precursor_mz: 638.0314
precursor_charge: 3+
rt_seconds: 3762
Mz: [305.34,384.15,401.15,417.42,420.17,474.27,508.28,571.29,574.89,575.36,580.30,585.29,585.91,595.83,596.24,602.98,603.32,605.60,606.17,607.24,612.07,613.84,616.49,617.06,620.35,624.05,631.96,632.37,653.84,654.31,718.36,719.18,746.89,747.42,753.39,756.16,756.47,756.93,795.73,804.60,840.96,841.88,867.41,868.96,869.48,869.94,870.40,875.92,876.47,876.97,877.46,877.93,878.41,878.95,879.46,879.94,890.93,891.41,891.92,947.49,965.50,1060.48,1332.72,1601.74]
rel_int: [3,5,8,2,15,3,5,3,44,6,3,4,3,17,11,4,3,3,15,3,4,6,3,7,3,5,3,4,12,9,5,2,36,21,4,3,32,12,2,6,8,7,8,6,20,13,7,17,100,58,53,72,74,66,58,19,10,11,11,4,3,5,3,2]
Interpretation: (tmtpro)-DGEFVLNK(tmtpro)PER
Confidence in the match: 0.99
Elemental formula: C73[13C]14H140N18[15N]4O25 | Precursor mass error: +0.7 ppm | Share of listed intensity explained: 17% | Cleavages seen: 9 of 10 | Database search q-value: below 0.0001 | Protein match: 3-isopropylmalate dehydratase small subunit (leuD, A0A291QGB7) | Position in protein: 49-59 | Taxon: Streptomyces formicae
What each peak is: 384.15 (y(3)-NH3), 401.15 (y(3)), 417.42 (y(4)^2+), 420.17 (b(1)), 580.30 (y(7)^2+), 606.17 (b(3)), 607.24 (b(3) isotope), 653.84 (y(8)^2+), 718.36 (y(9)^2+), 746.89 (y(10)^2+), 753.39 (b(4)), 756.47 (b(8)^2+), 869.48 (b(10)^2+), 965.50 (b(6)), 1060.48 (y(6))

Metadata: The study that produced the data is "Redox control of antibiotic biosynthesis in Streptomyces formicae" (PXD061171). Material from Streptomyces formicae was analysed. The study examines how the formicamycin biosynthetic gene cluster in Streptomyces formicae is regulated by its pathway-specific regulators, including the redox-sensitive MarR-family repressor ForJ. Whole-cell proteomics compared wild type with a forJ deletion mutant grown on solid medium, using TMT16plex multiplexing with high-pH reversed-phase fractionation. Recorded for this sample: material: whole-cell biomass; medium: SFM agar; time: 5 days growth. The protease here was trypsin. Acquisition: CID on Orbitrap Eclipse. Low-resolution MS/MS; allow 0.5 m/z on fragment masses.